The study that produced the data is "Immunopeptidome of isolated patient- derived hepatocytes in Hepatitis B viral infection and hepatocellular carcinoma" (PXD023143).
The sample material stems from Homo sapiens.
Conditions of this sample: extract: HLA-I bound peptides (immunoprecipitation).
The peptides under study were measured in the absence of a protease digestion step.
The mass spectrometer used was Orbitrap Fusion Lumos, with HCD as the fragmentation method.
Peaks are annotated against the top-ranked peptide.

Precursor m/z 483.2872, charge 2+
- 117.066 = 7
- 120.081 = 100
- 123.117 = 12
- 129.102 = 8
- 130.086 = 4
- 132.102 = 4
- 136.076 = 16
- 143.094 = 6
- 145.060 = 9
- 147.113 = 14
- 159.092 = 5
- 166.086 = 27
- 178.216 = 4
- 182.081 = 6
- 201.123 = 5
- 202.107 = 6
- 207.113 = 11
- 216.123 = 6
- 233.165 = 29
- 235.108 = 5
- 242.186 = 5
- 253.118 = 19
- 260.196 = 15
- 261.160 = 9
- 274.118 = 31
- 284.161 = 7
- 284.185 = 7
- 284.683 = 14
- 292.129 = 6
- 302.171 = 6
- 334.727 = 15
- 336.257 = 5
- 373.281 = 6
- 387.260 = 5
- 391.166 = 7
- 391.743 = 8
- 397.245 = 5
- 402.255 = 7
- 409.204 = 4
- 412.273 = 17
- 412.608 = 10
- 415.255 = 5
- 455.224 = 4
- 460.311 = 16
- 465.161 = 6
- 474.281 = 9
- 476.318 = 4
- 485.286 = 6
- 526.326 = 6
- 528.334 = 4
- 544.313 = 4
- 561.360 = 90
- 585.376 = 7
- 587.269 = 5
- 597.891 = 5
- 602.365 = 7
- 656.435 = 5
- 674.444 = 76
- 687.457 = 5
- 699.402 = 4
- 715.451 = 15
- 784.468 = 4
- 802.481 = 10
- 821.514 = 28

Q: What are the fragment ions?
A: 117.07: a2 | 120.08: immonium F | 129.10: y1-H2O | 130.09: y1-NH3 | 145.06: b2 | 147.11: y1 | 201.12: SL internal | 207.11: SF-CO internal | 233.17: FL-CO internal | 235.11: SF internal | 242.19: y2-H2O | 260.20: y2 | 261.16: FL internal | 274.12: b3-H2O | 284.16: LTS-H2O internal | 292.13: b3 | 302.17: LTS internal | 373.28: y3 | 402.26: y7-H2O^2+ | 415.26: LTSL internal | 460.31: y4 | 474.28: precursor-H2O^2+ | 561.36: y5 | 656.44: y6-H2O | 674.44: y6 | 821.51: y7

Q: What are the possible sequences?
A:
- GSFLTSLLK - high

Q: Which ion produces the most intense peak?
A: At m/z 120.081 the ion is immonium F, which denotes the immonium ion of phenylalanine.

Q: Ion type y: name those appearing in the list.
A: y1, y2, y3, y4, y5, y6 and y7.

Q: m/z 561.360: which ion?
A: You are looking at y5 at m/z 561.360, which corresponds to the last 5 residues (TSLLK), charge 1+.